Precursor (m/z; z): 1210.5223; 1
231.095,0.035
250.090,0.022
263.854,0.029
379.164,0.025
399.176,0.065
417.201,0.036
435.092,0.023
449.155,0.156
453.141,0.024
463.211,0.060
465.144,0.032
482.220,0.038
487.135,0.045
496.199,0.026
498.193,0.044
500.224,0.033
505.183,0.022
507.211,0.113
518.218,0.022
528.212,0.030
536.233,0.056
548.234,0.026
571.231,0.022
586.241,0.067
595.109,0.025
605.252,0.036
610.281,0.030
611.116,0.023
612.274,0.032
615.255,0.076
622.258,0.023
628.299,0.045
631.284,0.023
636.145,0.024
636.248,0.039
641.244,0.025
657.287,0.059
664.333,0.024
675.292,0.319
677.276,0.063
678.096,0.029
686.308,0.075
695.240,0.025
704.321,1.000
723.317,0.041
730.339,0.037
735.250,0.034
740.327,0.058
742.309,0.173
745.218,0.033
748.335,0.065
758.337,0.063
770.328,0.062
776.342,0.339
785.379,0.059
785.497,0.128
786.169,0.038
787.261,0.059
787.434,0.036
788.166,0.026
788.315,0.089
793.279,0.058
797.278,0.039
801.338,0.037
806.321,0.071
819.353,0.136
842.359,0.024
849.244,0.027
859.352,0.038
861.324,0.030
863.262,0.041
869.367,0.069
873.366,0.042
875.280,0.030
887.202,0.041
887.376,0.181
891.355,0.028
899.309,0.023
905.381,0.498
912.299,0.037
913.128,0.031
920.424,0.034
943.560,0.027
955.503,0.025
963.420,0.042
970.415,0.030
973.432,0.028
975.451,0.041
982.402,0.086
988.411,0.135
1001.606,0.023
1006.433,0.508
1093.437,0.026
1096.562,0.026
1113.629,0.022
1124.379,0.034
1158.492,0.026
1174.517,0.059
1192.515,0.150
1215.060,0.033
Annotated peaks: 536.233: y4; 704.321: y6; 819.353: y7; 982.402: y8; 507.211: b4; 675.292: b6; 776.342: b7; 905.381: b8; 1006.433: b9; 518.218: y4-H2O; 686.308: y6-H2O; 801.338: y7-H2O; 586.241: b5-H2O; 657.287: b6-H2O; 758.337: b7-H2O; 887.376: b8-H2O; 988.411: b9-H2O; 1192.515: parent-H2O; 231.095: internal TE
Possible identities:
#1 EVYDPATETW | 99%
Modifications: none
Molecular formula: C55H75N11O20
Theoretical neutral mass: 1209.5190 Da
Error: -3.3 ppm
Intensity explained: 54%
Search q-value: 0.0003
Species: Homo sapiens
Stretches of unproven order: E1-V2, P5-A6

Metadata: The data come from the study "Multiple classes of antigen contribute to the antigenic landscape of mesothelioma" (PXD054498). Sample from Homo sapiens. Sample conditions: material: pleural effusion cells; clinical group: epithelioid malignant pleural mesothelioma; extract: HLA class I peptides (W6/32 immunoprecipitation). Keep in mind that nobody digested this sample with a protease before measuring it. Spectra from Bruker Daltonics timsTOF series.